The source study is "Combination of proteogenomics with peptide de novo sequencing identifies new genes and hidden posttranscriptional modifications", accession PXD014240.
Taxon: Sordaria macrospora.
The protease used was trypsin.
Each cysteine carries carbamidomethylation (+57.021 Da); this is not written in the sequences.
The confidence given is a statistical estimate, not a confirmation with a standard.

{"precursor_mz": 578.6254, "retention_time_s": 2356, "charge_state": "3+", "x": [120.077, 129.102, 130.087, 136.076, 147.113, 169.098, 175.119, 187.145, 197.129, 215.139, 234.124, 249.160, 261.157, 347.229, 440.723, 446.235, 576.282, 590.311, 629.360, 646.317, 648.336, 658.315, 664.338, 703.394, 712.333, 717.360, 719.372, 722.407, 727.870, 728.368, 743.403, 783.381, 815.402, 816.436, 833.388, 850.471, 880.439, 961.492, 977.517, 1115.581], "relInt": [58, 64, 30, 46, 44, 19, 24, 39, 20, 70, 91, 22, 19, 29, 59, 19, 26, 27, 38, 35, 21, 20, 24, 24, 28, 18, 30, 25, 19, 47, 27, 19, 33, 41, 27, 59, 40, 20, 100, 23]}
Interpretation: NFQQTHQFLQDSLK, 90%
Modifications: none | Calculated mass: 1732.8533 Da | Precursor mass error: +0.6 ppm | Matched intensity: 35% | Backbone bonds with an ion: 6 of 13 | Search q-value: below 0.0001 | Protein's organism: Sordaria macrospora
Explained peaks: 147.113 (y1+), 347.229 (y3+), 590.311 (y5+), 703.394 (y6+), 850.471 (y7+), 1115.581 (y9+), 129.102 (y1-H2O+), 130.087 (y1-NH3+), 961.492 (y8-NH3+), 664.338 (y11-NH3++), 727.870 (y12-H2O++), 728.368 (y12-NH3++), 234.124 (a2+)